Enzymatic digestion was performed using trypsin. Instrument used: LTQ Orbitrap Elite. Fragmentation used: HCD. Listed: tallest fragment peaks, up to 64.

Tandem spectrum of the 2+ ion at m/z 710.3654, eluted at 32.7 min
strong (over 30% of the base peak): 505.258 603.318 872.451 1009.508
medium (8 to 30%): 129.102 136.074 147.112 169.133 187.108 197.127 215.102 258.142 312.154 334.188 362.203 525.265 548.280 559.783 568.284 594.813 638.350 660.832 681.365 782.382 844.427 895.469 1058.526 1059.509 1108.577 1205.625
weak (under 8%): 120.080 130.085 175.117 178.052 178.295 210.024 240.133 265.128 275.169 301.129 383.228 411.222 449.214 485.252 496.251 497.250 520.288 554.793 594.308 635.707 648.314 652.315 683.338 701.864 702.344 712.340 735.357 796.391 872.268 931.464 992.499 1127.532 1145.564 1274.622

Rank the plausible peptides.
VDPVHYAIYSQK
Est. probability: 99%

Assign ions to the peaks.
y1 at 147.112, y2 at 275.169, y3 at 362.203, y4 at 525.265, y5 at 638.350, y7 at 872.451, y8 at 1009.508, y8^2+ at 505.258, y9 at 1108.577, y9^2+ at 554.793, y10 at 1205.625, y10^2+ at 603.318, y11^2+ at 660.832, b2 at 215.102, b3 at 312.154, b4 at 411.222, b5 at 548.280, b7 at 782.382, b8 at 895.469, b9 at 1058.526, b10 at 1145.564, y1-H2O at 129.102, y1-NH3 at 130.085, y2-NH3 at 258.142, y8-H2O^2+ at 496.251, y10-H2O^2+ at 594.308, y11-NH3^2+ at 652.315, a2 at 187.108, a4 at 383.228, a5 at 520.288, PV-CO internal at 169.133, PV internal at 197.127, HY internal at 301.129, PVH internal at 334.188, DPVH internal at 449.214, HYAI internal at 485.252, PVHY internal at 497.250, PVHYA internal at 568.284, imm Y at 136.074

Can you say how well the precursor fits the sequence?
The error is -2.2 ppm, given a calculated m/z of 710.3670.